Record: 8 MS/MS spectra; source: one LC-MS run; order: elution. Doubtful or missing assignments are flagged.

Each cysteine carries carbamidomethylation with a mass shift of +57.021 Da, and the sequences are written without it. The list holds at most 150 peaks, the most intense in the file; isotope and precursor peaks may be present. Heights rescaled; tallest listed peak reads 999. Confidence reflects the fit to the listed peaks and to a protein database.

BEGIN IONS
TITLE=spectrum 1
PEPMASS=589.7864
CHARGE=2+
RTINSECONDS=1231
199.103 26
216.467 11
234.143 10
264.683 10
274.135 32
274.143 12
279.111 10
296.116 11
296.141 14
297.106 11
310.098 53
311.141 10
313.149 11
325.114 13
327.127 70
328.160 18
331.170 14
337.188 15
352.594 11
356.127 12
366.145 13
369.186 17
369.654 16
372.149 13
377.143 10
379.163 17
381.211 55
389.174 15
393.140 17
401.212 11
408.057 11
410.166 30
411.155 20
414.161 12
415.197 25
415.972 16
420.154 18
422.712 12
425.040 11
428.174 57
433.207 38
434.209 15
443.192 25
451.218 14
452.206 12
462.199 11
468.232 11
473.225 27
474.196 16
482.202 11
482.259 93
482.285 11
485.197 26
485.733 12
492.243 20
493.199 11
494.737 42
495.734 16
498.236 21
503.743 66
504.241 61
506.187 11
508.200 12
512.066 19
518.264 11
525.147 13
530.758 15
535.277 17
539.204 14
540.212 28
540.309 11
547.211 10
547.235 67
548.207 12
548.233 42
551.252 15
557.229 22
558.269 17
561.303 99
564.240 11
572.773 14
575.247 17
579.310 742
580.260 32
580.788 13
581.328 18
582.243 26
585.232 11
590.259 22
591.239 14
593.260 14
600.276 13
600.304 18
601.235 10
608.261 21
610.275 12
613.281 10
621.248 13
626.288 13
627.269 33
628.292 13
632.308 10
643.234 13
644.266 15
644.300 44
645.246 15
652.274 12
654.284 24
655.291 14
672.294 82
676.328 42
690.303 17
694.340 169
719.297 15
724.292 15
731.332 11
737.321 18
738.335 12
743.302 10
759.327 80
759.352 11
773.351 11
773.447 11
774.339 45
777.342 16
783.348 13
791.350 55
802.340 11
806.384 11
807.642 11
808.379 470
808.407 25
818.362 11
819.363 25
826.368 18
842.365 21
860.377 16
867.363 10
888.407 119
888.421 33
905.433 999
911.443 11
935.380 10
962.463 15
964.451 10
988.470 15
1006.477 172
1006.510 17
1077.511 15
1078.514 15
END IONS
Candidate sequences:
* TATPNDPTFSK 99%
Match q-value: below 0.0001 | Residues whose order the peaks leave open: S10-K11
Assigned peaks: 905.43 y8; 579.31 y5; 808.38 y7; 1006.48 y9; 694.34 y6; 888.41 y8-NH3; 561.30 y5-H2O; 482.26 y4; 672.29 int PNDPTF; 327.13 int PND; 503.74 y9^2+; 504.24 y9^2+ iso1; 428.17 int TPND; 381.21 y3; 791.35 y7-NH3; 676.33 y6-H2O; 494.74 y9-H2O^2+; 433.21 int PTFS; 274.14 b3; 582.24 b6-H2O; 1077.51 y10; 1078.51 y10 iso1; 434.21 int PTFS iso1; 988.47 y9-H2O; 313.15 int TPN; 234.14 y2

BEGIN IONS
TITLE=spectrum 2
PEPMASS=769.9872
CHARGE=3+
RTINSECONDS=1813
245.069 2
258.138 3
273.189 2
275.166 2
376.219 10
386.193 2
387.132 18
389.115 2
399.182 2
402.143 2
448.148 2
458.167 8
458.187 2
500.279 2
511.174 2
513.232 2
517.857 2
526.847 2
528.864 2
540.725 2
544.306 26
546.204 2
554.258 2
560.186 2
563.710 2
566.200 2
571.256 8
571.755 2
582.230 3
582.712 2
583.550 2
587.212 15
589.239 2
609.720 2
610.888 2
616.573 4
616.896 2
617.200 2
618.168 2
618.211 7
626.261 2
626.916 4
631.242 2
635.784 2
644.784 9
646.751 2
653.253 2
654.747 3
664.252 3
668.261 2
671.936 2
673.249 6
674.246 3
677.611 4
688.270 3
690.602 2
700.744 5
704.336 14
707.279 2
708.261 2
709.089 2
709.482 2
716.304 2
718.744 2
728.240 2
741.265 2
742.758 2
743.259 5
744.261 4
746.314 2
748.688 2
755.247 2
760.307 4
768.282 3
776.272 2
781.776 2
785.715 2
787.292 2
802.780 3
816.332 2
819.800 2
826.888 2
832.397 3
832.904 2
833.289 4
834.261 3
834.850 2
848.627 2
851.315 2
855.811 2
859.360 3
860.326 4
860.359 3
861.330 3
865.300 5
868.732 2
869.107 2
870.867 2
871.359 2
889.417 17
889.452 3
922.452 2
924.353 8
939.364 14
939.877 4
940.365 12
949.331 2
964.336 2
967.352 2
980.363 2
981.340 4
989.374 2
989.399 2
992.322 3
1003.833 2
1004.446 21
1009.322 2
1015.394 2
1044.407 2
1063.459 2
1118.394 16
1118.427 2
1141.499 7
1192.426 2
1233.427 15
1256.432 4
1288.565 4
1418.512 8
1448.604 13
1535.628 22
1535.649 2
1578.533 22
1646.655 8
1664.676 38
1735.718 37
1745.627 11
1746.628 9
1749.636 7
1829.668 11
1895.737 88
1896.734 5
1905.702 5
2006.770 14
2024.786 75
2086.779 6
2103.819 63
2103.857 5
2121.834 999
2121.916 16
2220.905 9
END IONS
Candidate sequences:
* SVPECAESCFHDGQCPATQK 99%
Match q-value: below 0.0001 | Residues whose order the peaks leave open: P16-A17, T18-K20
Assigned peaks: 2121.83 y18; 1895.74 y16; 2024.79 y17; 2103.82 y18-H2O; 1664.68 y14; 1735.72 y15; 544.31 y5; 1535.63 y13; 1004.45 y9; 387.13 int PEC; 889.42 y8; 587.21 int PECAE; 2006.77 y17-H2O; 939.36 y16-H2O^2+; 704.34 y6; 1448.60 y12; 376.22 y3; 644.78 y11^2+; 2220.91 y19; 1646.66 y14-H2O; 458.17 int PECA; 571.26 y10^2+; 1141.50 y10; 1896.73 y16 iso1; 1288.57 y11; 674.25 int PECAES; 832.40 y7; 859.36 y15-H2O^2+; 626.26 b6-H2O; 635.78 y11-H2O^2+; 448.15 int CAES; 560.19 int CFHD; 571.76 y10^2+ iso1

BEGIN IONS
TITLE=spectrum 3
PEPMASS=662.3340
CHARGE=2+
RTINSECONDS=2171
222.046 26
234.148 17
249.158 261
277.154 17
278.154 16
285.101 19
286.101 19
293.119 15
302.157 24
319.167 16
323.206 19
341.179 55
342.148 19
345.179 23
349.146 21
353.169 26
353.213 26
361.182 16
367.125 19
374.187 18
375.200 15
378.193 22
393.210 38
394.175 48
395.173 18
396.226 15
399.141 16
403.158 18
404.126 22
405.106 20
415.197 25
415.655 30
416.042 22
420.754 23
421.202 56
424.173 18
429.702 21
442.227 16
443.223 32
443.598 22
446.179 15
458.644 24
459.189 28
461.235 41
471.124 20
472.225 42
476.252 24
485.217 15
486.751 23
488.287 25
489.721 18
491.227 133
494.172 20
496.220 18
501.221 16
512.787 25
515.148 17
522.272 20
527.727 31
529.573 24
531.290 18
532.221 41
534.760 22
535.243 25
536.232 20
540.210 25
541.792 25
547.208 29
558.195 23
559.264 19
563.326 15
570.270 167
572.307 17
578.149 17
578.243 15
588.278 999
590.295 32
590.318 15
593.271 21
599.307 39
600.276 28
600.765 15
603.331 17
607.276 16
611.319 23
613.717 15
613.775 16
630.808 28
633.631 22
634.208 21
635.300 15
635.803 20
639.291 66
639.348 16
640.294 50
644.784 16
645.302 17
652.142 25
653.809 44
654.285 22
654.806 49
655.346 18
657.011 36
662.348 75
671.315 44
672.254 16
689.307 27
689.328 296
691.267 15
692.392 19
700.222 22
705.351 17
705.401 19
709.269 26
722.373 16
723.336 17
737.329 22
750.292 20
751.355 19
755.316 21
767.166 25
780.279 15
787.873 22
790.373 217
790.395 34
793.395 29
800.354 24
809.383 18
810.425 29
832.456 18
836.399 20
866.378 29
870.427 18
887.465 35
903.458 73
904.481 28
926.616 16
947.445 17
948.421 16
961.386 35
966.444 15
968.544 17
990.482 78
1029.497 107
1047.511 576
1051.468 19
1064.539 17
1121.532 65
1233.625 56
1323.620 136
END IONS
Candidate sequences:
* YIGSLTTPPCSK 99%
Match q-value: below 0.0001 | Residues whose order the peaks leave open: Y1-I2, C10-K12
Assigned peaks: 588.28 y5; 1047.51 y10; 689.33 y6; 249.16 a2; 790.37 y7; 570.27 y5-H2O; 491.23 y4; 1029.50 y10-H2O; 990.48 y9; 903.46 y8; 421.20 b4; 394.18 y3; 671.32 y6-H2O; 393.21 a4; 443.22 y8-H2O^2+; 277.15 b2

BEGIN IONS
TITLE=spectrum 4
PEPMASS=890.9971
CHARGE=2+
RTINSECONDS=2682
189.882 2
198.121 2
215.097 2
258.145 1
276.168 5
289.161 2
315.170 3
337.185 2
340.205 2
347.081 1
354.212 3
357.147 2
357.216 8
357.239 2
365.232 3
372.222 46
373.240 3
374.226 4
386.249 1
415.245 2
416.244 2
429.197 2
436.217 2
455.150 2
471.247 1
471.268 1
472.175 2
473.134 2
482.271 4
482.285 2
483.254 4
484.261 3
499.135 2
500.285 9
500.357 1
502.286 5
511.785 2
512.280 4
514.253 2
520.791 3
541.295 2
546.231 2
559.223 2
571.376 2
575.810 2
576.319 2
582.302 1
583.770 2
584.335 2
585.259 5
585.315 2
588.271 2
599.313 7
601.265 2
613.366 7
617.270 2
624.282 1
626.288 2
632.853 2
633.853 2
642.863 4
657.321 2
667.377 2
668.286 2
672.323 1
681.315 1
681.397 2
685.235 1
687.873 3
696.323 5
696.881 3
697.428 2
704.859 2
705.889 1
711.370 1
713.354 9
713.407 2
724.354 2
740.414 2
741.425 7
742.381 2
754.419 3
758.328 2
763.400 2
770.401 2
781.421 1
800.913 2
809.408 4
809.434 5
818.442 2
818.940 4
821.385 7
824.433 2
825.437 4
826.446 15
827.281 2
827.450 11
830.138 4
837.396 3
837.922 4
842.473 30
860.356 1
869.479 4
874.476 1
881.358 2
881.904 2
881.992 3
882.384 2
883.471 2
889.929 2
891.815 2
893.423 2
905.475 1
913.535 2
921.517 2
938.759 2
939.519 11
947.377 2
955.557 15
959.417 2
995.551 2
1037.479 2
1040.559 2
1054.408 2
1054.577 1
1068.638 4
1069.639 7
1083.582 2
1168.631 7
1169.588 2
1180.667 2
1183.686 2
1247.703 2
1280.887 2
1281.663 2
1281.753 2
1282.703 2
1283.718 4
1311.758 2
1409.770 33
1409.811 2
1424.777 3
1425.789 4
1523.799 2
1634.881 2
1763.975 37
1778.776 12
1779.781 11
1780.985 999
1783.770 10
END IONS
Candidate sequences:
* KIDGGQNLITQIQPQK 60%
Assigned peaks: 1780.99 precursor; 372.22 y3; 1409.77 b13; 842.47 y7; 826.45 b8; 955.56 y8; 827.45 b8 iso1; 939.52 b9; 713.35 b7; 500.29 y4; 357.22 b3; 1168.63 b11; 741.43 y6; 613.37 y5; 599.31 b6; 696.32 b7-NH3; 809.43 b15-NH3^2+; 1425.79 y13 iso1; 818.94 y15-NH3^2+ iso1; 483.25 y4-NH3; 482.27 y4-H2O; 1068.64 y9; 825.44 y7-NH3; 512.28 b10-NH3^2+; 809.41 b8-NH3; 881.99 precursor-H2O^2+; 520.79 b10^2+; 484.26 y4-NH3 iso1; 1424.78 y13; 696.88 b13-NH3^2+; 354.21 y3-H2O; 1040.56 b10; 770.40 y14^2+; 818.44 y15-NH3^2+; 511.79 b10-H2O^2+; 632.85 b12-NH3^2+; 575.81 b11-H2O^2+; 921.52 b9-H2O; 1634.88 b15; 258.15 y2-NH3; 471.25 b5

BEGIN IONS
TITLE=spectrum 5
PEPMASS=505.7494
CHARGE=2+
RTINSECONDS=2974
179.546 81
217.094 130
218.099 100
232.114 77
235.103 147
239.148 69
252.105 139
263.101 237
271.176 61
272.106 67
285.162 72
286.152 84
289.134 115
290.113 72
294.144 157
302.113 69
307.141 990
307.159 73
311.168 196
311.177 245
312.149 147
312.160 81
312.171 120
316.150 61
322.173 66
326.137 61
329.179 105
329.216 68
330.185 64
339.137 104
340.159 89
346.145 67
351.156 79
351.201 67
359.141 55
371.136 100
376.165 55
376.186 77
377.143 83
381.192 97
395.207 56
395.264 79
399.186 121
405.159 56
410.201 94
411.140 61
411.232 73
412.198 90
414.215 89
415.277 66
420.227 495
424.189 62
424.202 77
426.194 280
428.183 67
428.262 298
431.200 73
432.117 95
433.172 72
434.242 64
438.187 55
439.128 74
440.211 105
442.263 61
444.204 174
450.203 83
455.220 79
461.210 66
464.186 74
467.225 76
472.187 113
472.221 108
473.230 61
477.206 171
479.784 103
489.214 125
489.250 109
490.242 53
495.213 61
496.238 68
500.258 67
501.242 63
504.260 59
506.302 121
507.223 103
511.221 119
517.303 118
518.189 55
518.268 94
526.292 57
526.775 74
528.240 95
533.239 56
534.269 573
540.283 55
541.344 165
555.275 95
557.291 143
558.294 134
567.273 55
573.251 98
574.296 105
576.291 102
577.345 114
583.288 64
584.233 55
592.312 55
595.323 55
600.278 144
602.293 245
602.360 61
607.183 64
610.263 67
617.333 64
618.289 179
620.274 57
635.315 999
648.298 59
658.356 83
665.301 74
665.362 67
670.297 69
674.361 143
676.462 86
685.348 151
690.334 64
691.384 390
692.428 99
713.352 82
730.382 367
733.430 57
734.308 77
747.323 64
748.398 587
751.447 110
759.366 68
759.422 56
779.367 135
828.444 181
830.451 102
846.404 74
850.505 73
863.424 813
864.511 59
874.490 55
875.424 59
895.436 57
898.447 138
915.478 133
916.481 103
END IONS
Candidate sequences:
* FDLTNICK 99%
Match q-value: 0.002 | Residues whose order the peaks leave open: C7-K8
Assigned peaks: 635.32 y5; 307.14 y2; 863.42 y7; 748.40 y6; 534.27 y4; 420.23 y3; 730.38 y6-H2O; 263.10 b2; 311.17 int LTN-H2O; 618.29 y5-NH3; 444.20 int DLTN; 489.21 int TNIC; 289.13 y2-H2O; 329.18 int LTN; 376.19 b3; 846.40 y7-NH3; 290.11 y2-NH3; 442.26 int LTNI

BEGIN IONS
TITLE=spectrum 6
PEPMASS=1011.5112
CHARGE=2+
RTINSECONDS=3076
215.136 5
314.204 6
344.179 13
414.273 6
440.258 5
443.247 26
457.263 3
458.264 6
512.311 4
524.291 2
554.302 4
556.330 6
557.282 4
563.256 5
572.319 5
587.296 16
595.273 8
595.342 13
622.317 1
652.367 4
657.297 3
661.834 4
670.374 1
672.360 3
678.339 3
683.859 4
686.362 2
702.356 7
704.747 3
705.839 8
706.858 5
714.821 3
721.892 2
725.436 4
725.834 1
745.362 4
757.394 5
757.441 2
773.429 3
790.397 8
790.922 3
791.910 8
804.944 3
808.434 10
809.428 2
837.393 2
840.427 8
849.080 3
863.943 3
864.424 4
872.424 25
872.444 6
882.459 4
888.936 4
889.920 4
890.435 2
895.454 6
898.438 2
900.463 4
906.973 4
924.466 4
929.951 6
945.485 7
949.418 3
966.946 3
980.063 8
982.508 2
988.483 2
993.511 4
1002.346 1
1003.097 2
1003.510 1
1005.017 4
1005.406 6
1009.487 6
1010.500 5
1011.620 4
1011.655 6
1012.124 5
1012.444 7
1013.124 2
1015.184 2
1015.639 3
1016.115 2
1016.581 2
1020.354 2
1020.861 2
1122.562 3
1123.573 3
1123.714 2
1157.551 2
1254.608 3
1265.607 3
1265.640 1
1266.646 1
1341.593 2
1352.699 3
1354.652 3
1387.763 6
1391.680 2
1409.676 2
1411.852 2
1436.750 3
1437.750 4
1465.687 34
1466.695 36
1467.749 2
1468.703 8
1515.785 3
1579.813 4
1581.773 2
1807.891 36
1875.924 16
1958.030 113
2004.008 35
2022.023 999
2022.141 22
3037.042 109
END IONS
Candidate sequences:
* TIEVIGGTELHDAVM[Oxidation]HGVK 90%
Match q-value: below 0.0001 | Residues whose order the peaks leave open: T1-I2, T8-E9, H16-G17
Assigned peaks: 2022.02 precursor; 1466.70 y14; 1807.89 y17; 443.25 b4; 872.42 y8; 587.30 y5; 1875.92 b18; 344.18 b3; 595.34 b6-H2O; 790.40 y15^2+; 945.49 y9-CH4SO; 1009.49 y9; 556.33 b5; 757.39 y7; 440.26 y4; 215.14 b2; 652.37 b7-H2O; 900.46 b9; 882.46 b9-H2O; 888.94 b17^2+; 1515.79 y15-CH4SO; 1122.56 y10; 1123.57 y10 iso1; 686.36 y6; 1409.68 y13; 670.37 b7; 1265.64 b12

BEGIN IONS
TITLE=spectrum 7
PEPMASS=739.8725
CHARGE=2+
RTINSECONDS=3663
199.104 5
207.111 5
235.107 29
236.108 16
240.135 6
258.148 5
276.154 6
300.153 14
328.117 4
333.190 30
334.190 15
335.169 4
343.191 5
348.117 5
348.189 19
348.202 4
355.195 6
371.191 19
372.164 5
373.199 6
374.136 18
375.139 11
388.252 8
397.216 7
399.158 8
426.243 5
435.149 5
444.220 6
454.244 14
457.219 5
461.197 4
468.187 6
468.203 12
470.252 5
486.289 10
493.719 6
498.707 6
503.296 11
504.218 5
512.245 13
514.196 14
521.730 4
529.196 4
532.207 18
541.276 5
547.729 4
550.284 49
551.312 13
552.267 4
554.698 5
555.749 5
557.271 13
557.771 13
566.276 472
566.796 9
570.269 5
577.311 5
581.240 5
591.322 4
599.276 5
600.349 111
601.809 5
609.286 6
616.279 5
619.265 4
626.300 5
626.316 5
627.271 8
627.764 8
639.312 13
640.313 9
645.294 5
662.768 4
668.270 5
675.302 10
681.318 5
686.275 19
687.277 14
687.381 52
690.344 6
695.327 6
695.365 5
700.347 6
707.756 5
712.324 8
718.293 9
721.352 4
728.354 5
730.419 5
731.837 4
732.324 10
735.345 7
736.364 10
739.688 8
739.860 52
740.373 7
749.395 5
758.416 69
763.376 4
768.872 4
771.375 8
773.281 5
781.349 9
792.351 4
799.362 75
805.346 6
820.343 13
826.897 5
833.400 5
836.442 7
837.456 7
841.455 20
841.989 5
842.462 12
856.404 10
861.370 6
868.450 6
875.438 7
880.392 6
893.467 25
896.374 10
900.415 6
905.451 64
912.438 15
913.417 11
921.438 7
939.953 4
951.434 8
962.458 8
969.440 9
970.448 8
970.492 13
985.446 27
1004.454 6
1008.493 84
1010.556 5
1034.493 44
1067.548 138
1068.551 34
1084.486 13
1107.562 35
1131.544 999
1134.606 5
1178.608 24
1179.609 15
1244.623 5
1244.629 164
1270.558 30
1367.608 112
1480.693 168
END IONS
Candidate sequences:
* YAIPEM[Oxidation]ASPGIWK 99%
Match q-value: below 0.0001 | Residues whose order the peaks leave open: Y1-A2, G10-I11, W12-K13
Assigned peaks: 1131.54 y10; 566.28 y10^2+; 1244.63 y11; 1067.55 y10-CH4SO; 600.35 y5; 758.42 y7; 905.45 y8; 687.38 y6; 1034.49 y9; 1068.55 y10-CH4SO iso1; 333.19 y2; 235.11 b2; 841.46 y8-CH4SO; 348.19 b3; 532.21 int PEM[Oxidation]AS; 374.14 int PEM[Oxidation]; 912.44 b9-CH4SO; 334.19 y2 iso1; 454.24 int PGIW; 970.49 y9-CH4SO; 557.27 y10-H2O^2+; 557.77 y10-H2O^2+ iso1; 842.46 y8-CH4SO iso1; 503.30 y4; 444.22 y8-H2O^2+; 861.37 b8-H2O; 355.20 int SPGI; 728.35 b7-CH4SO; 207.11 a2; 792.35 b7

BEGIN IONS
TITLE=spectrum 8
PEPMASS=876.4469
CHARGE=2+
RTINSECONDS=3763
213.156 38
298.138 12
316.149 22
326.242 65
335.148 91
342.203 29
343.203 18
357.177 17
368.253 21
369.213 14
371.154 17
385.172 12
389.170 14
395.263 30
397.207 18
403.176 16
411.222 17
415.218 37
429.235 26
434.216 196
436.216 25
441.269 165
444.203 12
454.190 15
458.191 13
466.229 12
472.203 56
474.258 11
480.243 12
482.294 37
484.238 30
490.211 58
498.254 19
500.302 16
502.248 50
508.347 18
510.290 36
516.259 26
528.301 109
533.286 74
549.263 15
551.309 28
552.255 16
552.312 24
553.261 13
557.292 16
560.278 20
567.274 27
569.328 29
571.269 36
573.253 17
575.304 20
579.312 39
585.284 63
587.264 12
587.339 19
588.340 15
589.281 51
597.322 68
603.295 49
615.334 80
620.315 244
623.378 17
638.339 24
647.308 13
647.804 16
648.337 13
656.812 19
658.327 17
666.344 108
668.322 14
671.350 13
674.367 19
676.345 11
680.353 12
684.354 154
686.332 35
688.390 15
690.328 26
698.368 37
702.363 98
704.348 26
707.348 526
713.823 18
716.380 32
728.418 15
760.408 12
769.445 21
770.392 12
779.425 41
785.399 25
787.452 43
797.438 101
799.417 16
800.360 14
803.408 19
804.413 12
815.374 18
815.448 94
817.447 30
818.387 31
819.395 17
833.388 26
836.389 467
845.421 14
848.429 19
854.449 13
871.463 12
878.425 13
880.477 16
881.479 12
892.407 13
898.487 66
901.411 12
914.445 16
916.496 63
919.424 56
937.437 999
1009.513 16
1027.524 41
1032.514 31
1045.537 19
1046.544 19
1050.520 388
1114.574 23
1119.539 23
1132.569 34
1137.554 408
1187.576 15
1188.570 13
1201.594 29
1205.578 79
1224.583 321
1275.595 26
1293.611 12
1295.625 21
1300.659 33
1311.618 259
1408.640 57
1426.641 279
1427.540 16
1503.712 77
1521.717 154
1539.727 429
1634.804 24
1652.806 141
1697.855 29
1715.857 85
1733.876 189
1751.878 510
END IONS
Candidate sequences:
* VLLDSSSLTESSVVCR 99%
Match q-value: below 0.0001 | Residues whose order the peaks leave open: C15-R16
Assigned peaks: 937.44 y8; 707.35 y6; 1751.88 precursor; 836.39 y7; 1539.73 y14; 1137.55 y10; 1050.52 y9; 1224.58 y11; 1426.64 y13; 1311.62 y12; 620.32 y5; 434.22 y3; 441.27 b4; 1521.72 y14-H2O; 684.35 b7-H2O; 1652.81 y15; 528.30 b5; 797.44 b8-H2O; 702.36 b7; 815.45 b8; 335.15 y2; 615.33 b6; 533.29 y4; 597.32 b6-H2O; 898.49 b9-H2O; 326.24 b3; 916.50 b9; 1408.64 y13-H2O; 919.42 y8-H2O; 603.30 y5-NH3; 787.45 a8; 1027.52 b10-H2O; 213.16 b2; 510.29 b5-H2O; 1132.57 b11; 1300.66 b13-H2O; 1032.51 y9-H2O; 818.39 y7-H2O; 1201.59 b12-H2O; 342.20 int LLD; 429.24 int LLDS; 516.26 y4-NH3; 1634.80 y15-H2O; 1119.54 y10-H2O; 316.15 int LDS; 560.28 y10-H2O^2+; 587.34 a6; 674.37 a7; 1046.54 b10 iso1; 1045.54 b10; 713.82 y13^2+; 819.40 y7-H2O iso1; 500.30 a5; 647.80 y12-NH3^2+; 588.34 a6 iso1; 647.31 y12-H2O^2+; 298.14 int LDS-H2O; 1293.61 y12-H2O

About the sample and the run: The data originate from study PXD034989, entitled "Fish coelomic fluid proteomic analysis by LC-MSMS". Proteins were subjected to digestion with trypsin. The spectra were recorded on timsTOF Pro.